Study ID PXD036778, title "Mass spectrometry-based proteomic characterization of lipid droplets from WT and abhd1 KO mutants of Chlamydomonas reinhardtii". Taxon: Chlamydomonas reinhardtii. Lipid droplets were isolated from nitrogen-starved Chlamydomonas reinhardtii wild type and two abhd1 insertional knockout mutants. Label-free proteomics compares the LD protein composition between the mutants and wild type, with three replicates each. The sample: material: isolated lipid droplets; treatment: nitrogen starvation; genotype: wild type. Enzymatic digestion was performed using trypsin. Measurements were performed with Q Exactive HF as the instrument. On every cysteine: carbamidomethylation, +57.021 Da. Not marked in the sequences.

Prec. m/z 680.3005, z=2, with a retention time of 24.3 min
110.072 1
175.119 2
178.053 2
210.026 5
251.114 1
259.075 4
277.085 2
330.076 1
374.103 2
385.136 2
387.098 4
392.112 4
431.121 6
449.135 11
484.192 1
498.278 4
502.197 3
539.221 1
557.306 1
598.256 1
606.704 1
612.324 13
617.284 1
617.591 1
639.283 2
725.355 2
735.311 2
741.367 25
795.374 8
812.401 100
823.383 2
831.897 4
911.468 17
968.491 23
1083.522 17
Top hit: (+27.99)-TM(+15.99)DGVAENSHVR (favoured, 75%); or T(+27.99)M(+15.99)DGVAENSHVR (outside chance, 15%)
Source protein: Betaine lipid synthase (BTA1, Q6DN05) | Position in protein: 512-523
Peak annotations for the leading candidate:
- 175.119: y1
- 498.278: y4
- 612.324: y5
- 741.367: y6
- 812.401: y7
- 911.468: y8
- 968.491: y9
- 1083.522: y10
- 277.085: b2
- 392.112: b3
- 449.135: b4
- 795.374: y7-NH3
- 259.075: b2-H2O
- 374.103: b3-H2O
- 385.136: b4-CH4SO
- 431.121: b4-H2O
- 110.072: imm H